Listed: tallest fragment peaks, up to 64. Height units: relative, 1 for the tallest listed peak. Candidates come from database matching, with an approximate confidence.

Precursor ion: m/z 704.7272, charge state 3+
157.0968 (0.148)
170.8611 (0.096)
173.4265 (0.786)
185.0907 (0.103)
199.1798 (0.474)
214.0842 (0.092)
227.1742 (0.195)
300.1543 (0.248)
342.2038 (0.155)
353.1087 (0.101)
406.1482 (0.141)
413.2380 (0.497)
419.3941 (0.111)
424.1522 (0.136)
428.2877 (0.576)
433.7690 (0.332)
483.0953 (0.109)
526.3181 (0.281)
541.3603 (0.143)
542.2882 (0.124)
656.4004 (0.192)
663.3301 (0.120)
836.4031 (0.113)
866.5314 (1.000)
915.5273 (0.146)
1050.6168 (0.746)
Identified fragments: 428.2877 y4, 541.3603 y5 +I, 656.4004 y6 +D, 866.5314 y8 +PL, 433.7690 y8++, 1050.6168 y10 +PS, 227.1742 b2 +LL, 342.2038 b3 +D, 413.2380 b4 +A, 526.3181 b5 +I, 915.5273 b8 +IEF, 199.1798 a2, 157.0968 internal-PS-CO, 185.0907 internal-PS, 300.1543 internal-LDA, 424.1522 internal-EFM[Oxidation]
Call: LLDAIIEFM[Oxidation]PSPLDIPAIK (firm)
Formula: C99H162N20O28S | Theoretical neutral mass: 2111.1588 Da | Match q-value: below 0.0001 | Order not shown by the fragments: I6-F8, P10-S11, P12-L13, P16-K19

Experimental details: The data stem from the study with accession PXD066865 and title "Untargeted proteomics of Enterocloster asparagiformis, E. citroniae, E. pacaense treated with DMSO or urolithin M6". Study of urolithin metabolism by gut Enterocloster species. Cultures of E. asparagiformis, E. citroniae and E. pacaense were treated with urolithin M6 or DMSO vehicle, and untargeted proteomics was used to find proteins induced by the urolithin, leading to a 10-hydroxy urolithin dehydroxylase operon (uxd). Sample details: material: cell lysate; treatment: vehicle (DMSO); time: 4 h. Digestion was done with trypsin. MS used: Orbitrap Fusion.